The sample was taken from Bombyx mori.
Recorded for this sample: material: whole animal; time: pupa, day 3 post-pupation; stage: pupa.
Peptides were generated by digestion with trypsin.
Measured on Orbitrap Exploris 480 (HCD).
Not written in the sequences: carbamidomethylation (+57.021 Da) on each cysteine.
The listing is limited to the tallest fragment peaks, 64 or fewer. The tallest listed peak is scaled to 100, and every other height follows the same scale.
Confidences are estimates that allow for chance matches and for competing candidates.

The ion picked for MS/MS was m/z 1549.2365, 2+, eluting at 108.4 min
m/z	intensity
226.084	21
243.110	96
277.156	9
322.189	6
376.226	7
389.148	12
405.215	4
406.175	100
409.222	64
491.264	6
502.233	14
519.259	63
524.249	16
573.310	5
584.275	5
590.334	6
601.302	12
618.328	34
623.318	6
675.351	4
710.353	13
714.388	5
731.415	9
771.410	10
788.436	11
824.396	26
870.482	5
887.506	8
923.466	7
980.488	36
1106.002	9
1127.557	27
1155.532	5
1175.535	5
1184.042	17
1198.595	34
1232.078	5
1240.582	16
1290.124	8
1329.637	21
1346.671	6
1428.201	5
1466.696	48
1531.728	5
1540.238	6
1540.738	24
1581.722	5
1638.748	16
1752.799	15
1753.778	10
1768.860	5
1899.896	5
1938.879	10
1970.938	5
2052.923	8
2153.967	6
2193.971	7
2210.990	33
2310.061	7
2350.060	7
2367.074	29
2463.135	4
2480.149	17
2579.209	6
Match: NQYLVLGVGTNWNGDHMAFGVNSVDSFR
Estimated confidence: 99%
Modified residues: none
Molecular formula: C137H201N39O42S
Precursor mass error: +2.3 ppm
Explained intensity: 97%
Cleavages seen: 25 of 27
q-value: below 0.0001
Precursor neutral mass: 3096.458 Da
Fragment ions:
mz,ion
406.18,b3
243.11,b2
409.22,y3
519.26,b4
1466.70,y13
980.49,y9
618.33,b5
1198.60,y11
2210.99,y20
2367.07,y22
1127.56,y10
824.40,y7
1540.74,precursor-NH3++
1329.64,y12
226.08,b2-NH3
1184.04,y22++
2480.15,y23
524.25,y4
1240.58,y23++
1638.75,y15
1752.80,y16
502.23,b4-NH3
710.35,y6
601.30,b5-NH3
389.15,b3-NH3
788.44,b7
771.41,b7-NH3
1938.88,y17
1106.00,y20++
277.16,YL internal
731.42,b6
887.51,b8
1290.12,y24++
2052.92,y18
2193.97,y20-NH3
376.23,YLV internal
2350.06,y22-NH3
923.47,y8
2310.06,y21
590.33,a5
1346.67,y25++
1540.24,precursor-H2O++
2153.97,y19
491.26,a4
322.19,y2
2579.21,y24
623.32,y5
714.39,b6-NH3
1232.08,y23-NH3++
1175.54,y22-NH3++
1899.90,b17
1428.20,y26++
870.48,b8-NH3
1970.94,b18
1768.86,b16
1155.53,y21++
1581.72,y14
2463.14,y23-NH3
405.22,QYL internal